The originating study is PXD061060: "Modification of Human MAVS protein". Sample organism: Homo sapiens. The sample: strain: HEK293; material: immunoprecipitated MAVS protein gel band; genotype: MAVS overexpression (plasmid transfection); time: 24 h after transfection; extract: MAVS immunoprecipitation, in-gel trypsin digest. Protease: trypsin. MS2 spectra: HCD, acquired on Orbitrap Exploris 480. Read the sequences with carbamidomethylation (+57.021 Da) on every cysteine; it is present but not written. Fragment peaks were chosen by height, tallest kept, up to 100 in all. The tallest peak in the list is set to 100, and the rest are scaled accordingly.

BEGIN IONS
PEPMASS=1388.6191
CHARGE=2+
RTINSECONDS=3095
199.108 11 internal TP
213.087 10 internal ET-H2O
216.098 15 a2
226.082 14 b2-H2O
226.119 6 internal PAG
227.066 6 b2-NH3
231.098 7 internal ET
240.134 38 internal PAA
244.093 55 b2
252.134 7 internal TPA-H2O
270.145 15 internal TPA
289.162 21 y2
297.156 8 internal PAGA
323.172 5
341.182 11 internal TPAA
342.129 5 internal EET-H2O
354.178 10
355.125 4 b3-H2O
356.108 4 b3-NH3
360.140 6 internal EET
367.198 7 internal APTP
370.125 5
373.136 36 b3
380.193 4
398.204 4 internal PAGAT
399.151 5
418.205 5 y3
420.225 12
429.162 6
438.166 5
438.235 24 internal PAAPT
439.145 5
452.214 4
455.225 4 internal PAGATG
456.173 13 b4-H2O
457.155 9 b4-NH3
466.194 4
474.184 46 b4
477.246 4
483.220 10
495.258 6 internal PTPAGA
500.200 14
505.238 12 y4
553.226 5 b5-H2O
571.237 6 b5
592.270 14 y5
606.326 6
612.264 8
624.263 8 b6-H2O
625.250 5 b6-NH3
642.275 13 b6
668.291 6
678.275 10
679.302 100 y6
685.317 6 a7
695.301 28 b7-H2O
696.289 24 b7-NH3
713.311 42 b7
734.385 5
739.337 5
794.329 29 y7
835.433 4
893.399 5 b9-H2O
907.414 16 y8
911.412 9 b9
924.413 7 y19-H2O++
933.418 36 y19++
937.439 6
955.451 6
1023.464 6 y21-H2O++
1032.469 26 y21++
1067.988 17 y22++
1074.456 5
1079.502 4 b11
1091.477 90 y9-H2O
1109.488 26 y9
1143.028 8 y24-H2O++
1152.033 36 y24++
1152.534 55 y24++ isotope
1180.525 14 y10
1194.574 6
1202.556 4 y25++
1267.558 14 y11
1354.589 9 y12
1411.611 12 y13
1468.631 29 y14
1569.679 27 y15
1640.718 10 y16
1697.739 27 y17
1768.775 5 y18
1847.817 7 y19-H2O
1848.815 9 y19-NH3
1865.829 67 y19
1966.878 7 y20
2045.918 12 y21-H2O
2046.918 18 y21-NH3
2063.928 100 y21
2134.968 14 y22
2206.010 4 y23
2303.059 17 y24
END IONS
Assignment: NEETPAAPTPAGATGGSSAW[Oxidation]LDSSSENR
Match confidence: strong
Modified residues: oxidation on W20
Molecular formula: C113H174N34O48
Theoretical neutral mass: 2775.2220 Da
Precursor error: +0.6 ppm
Share of listed intensity explained: 90%
Protein match: Mitochondrial antiviral-signaling protein (MAVS, Q7Z434)
Protein positions: 385-412
Organism: Homo sapiens